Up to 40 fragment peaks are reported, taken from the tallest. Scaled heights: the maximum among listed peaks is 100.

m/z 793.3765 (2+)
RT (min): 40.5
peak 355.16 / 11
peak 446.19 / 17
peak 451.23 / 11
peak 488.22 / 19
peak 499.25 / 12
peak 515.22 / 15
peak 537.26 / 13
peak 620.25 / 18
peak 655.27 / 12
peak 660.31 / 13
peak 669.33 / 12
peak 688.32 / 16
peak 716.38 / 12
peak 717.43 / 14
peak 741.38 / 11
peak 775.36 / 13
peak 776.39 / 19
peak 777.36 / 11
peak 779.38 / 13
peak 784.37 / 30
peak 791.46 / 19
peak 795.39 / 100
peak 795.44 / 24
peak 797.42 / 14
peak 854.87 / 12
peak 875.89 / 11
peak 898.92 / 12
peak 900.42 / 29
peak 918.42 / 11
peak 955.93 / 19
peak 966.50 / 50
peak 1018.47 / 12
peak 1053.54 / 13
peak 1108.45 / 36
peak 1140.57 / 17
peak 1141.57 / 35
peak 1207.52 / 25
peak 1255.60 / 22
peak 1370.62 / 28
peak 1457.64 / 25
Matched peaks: y3 +FER 451.23; y5 +AF 669.33; y8 +PSI 966.50; y9 +S 1053.54; y10 +S 1140.57; y11 +D 1255.60; y12 +D 1370.62; y13 +S 1457.64; b4 446.19; b6 +SS 620.25; b5-H2O 515.22; prec-H2O(2+) 784.37
Best candidate: KSDDSSPSIAFFER, 99%
PTMs: none; Formula: C69H104N18O25; Mass error: -2.2 ppm; Backbone bonds with an ion: 8 of 13; Measured neutral mass: 1584.738 Da

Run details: The sample was obtained from Arabidopsis thaliana. The protease here was trypsin. These spectra were measured on maXis.